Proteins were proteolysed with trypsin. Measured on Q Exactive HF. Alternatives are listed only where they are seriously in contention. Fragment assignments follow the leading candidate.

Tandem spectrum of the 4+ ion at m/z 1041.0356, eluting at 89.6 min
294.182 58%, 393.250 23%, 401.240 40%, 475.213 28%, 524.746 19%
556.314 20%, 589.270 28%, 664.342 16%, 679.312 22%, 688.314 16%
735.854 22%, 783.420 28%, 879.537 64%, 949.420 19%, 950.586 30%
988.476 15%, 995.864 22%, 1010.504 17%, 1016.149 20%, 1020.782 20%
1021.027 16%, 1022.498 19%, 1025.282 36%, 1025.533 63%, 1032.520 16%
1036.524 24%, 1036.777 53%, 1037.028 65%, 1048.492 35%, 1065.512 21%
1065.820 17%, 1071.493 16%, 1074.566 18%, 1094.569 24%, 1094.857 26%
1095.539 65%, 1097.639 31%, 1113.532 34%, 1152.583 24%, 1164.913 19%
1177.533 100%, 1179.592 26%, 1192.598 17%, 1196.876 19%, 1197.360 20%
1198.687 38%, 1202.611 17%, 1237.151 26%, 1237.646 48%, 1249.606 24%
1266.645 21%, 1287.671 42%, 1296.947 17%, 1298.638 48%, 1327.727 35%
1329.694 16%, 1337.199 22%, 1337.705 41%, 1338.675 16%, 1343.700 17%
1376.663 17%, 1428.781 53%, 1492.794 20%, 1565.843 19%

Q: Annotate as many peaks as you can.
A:
294.18: y_2 +FK
393.25: y_3 +V
556.31: y_4 +Y
879.54: y_7 +PIL
950.59: y_8 +A
1097.64: y_9 +F
1198.69: y_10 +T
1327.73: y_11 +E
1428.78: y_12 +T
1565.84: y_13 +H
783.42: y_13^2+
1094.57: y_19^2+
1237.15: y_22^2+ +GLD
1287.67: y_23^2+ +T
1337.20: y_24^2+ +V
1492.79: y_27^2+ +PTI
949.42: b_8
475.21: b_8^2+
1048.49: b_9 +V
524.75: b_9^2+
1177.53: b_10 +E
589.27: b_10^2+
688.31: b_12^2+ +PT
1113.53: b_20^2+
1298.64: b_24^2+
988.48: b_27^3+ +HTE
1094.86: b_30^3+ +TFA
1164.91: b_32^3+ +PI
1202.61: b_33^3+ +L
679.31: b_12-H2O^2+
735.85: b_13-H2O^2+
1036.52: precursor-H2O^4+
1036.78: precursor-NH3^4+
1037.03: precursor-NH3^4+ iso1
1237.65: y_22^2+ iso1
1337.71: y_24^2+ iso1

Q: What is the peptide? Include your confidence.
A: VM[+15.9949]DRPGNYVEPTIVTGLDHDASIVHTETFAPILYVFK [fairly high, 90%]